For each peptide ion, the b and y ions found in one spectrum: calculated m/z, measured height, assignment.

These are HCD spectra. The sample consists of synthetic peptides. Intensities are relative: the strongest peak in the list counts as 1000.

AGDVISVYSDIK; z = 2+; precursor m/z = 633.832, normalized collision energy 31
(129.066,268) b_2,(147.113,932) y_1,(244.093,1000) b_3,(260.197,211) y_2,(343.161,575) b_4,(375.224,77) y_3,(456.245,67) b_5,(462.256,292) y_4,(462.755,26) y_8^2,(512.290,47) y_9^2,
(543.277,9) b_6,(625.319,248) y_5,(724.388,79) y_6,(811.420,852) y_7,(924.504,622) y_8,(1007.468,19) b_10,(1023.572,51) y_9,(1195.620,7) y_11

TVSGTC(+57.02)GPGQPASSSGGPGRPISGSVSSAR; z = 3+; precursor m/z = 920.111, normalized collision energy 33
(175.119,48) y_1,(201.123,75) b_2,(779.900,45) y_17^2,(823.416,64) y_18^2,(907.461,1000) y_20^2,(960.511,48) y_10,(971.490,87) y_21^2,(1000.001,37) y_22^2,(1048.528,281) y_23^2,(1077.038,350) y_24^2,
(1157.054,188) y_25^2,(1207.578,37) y_26^2,(1236.088,70) y_27^2,(1279.604,136) y_28^2

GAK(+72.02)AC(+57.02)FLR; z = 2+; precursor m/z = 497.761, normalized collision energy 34
(129.066,189) b_2,(175.119,1000) y_1,(288.203,119) y_2,(329.182,361) b_3,(433.731,101) y_6^2,(435.271,135) y_3

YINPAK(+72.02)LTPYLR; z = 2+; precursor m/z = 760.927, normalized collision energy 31
(175.119,483) y_1,(277.155,601) b_2,(288.203,754) y_2,(391.198,234) b_3,(451.266,9) y_3,(481.787,34) y_7^2,(488.250,70) b_4,(517.306,29) y_8^2,(548.319,380) y_4,(565.832,285) y_9^2,
(617.329,71) b_10^2,(622.854,10) y_10^2,(649.367,204) y_5,(759.404,42) b_6,(762.451,482) y_6,(962.567,388) y_7,(973.535,30) b_8,(1033.604,138) y_8,(1130.657,1000) y_9,(1244.700,265) y_10,
(1357.784,6) y_11

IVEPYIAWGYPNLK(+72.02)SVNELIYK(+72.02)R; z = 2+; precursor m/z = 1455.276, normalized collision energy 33
(175.119,293) y_1,(213.160,243) b_2,(375.235,162) y_2,(538.298,408) y_3,(602.318,151) b_5,(651.382,261) y_4,(715.403,216) b_6,(764.466,163) y_5,(1007.552,287) y_7,(1193.652,369) y_9,
(1393.769,186) y_10,(1717.948,1000) y_13,(1938.033,244) y_15

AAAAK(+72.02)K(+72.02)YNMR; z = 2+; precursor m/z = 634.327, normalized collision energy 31
(143.081,931) b_2,(175.119,343) y_1,(214.119,771) b_3,(285.156,167) b_4,(306.159,147) y_2,(343.198,237) b_6^2,(392.195,22) y_5^2,(420.202,276) y_3,(485.272,93) b_5,(492.253,395) y_6^2,
(527.771,87) y_7^2,(563.290,99) y_8^2,(583.266,736) y_4,(598.808,14) y_9^2,(685.388,41) b_6,(783.382,1000) y_5,(848.451,5) b_7,(962.494,6) b_8,(983.498,646) y_6,(1054.535,464) y_7,
(1125.572,275) y_8,(1196.609,6) y_9

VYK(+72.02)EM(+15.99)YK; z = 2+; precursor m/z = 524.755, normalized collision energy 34
(147.113,189) y_1,(263.139,102) b_2,(310.176,116) y_2,(393.689,105) y_5^2,(457.212,189) y_3,(463.255,57) b_3,(475.220,318) y_6^2,(586.254,431) y_4,(592.298,11) b_4,(739.333,20) b_5,
(786.370,1000) y_5,(949.434,513) y_6

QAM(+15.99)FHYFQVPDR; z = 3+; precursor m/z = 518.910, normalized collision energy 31
(175.119,647) y_1,(194.103,171) y_3^2,(200.103,29) b_2,(243.637,19) y_4^2,(290.146,88) y_2,(381.201,33) y_6^2,(387.199,1000) y_3,(397.668,12) b_6^2,(471.202,54) b_7^2,(486.267,398) y_4,
(531.262,142) y_8^2,(604.796,11) y_9^2,(614.326,253) y_5,(678.314,37) y_10^2,(713.832,41) y_11^2,(761.394,215) y_6,(794.329,7) b_6,(924.457,97) y_7,(941.397,17) b_7,(1061.516,3) y_8,
(1208.585,21) y_9

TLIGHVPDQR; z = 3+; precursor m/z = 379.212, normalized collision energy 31
(175.119,349) y_1,(215.139,236) b_2,(258.132,226) y_4^2,(261.655,24) b_5^2,(303.178,925) y_2,(376.196,226) y_6^2,(404.707,242) y_7^2,(418.204,53) y_3,(461.249,450) y_8^2,(515.257,1000) y_4,
(517.791,41) y_9^2,(522.303,29) b_5,(614.326,275) y_5,(621.372,6) b_6,(751.385,25) y_6,(808.406,81) y_7